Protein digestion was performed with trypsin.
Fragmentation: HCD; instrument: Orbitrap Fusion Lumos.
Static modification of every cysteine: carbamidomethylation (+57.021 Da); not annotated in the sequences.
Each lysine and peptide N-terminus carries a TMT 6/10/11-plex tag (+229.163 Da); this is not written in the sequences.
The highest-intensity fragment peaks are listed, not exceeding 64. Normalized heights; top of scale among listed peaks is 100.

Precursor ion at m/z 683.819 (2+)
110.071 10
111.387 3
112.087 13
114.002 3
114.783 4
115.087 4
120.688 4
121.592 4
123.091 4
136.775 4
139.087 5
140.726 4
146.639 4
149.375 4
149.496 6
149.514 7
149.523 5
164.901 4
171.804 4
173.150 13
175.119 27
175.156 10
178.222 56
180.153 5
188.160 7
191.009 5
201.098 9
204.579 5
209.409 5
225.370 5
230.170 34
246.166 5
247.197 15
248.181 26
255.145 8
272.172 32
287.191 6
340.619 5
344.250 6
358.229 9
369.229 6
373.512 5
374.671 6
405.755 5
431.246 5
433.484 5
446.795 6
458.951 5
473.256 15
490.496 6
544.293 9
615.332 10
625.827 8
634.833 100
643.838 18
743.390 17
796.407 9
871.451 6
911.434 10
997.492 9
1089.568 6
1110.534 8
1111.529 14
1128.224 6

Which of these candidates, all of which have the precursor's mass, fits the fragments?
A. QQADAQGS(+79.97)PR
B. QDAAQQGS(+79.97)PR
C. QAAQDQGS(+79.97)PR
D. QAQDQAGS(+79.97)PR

It's B: QDAAQQGS(+79.97)PR. Matched fragment ions of the b and y series: 5 for A, 8 for B, 5 for C and 4 for D.

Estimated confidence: 99%
Marked peaks:
p-H3PO4++	634.833
cleaved tag	230.170
y2	272.172
y1	175.119
b5	743.390
b2	473.256
immonium R-NH3	112.087
b4	615.332
b8-H3PO4	997.492
y8-H3PO4	796.407
b1	358.229
b3	544.293
y2-NH3	255.145
b6	871.451